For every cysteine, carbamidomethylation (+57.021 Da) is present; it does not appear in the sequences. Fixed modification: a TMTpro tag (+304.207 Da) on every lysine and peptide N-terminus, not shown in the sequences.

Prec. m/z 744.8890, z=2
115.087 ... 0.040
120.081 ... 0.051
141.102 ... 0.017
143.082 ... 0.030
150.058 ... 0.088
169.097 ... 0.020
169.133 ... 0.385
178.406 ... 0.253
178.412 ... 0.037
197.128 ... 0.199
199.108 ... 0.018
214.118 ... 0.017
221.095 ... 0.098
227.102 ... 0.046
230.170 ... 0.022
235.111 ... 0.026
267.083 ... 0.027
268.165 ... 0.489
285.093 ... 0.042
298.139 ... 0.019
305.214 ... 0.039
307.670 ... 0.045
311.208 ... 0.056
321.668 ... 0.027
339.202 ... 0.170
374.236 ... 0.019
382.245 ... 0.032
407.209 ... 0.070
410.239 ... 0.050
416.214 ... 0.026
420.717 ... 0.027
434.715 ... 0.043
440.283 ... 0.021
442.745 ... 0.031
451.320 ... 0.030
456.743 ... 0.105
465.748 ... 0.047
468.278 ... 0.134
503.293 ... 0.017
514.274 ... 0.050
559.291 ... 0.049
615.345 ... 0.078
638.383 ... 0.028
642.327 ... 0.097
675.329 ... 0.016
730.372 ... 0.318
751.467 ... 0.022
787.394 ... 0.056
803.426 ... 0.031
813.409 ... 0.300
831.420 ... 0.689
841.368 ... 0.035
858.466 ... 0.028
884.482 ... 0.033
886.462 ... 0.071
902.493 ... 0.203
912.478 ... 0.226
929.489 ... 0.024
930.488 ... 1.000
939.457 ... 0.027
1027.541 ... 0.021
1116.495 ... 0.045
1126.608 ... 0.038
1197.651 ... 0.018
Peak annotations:
internal AA-28 115.087
immonium F 120.081
internal AA 143.082
y1 150.058
internal VP-28 169.133
internal VP 197.128
internal AAA 214.118
y2 221.095
internal PVA 268.165
whole tag 305.214
internal PVAA 339.202
internal PVAAA 410.239
a1 440.283
b1 468.278
y6 559.291
b2 615.345
b3 730.372
a4 803.426
b4-18 813.409
b4 831.420
a5 902.493
b5-18 912.478
b5 930.488
b6 1027.541
b7 1126.608
b8 1197.651
Peptide: YFDTVPVAAAM - high, 99%
Precursor mass error: -1.4 ppm; Intensity explained: 75%; Bonds covered: 10 of 10; Source protein: Splicing factor 3B subunit 3 (SF3B3, Q15393); Position in protein: 329-339; Taxon: Homo sapiens; Specificity: one end was not made by the enzyme

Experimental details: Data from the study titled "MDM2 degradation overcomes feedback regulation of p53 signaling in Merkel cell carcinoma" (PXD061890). Organism: Homo sapiens. The digestion used trypsin. Measured on Orbitrap Fusion Lumos (HCD).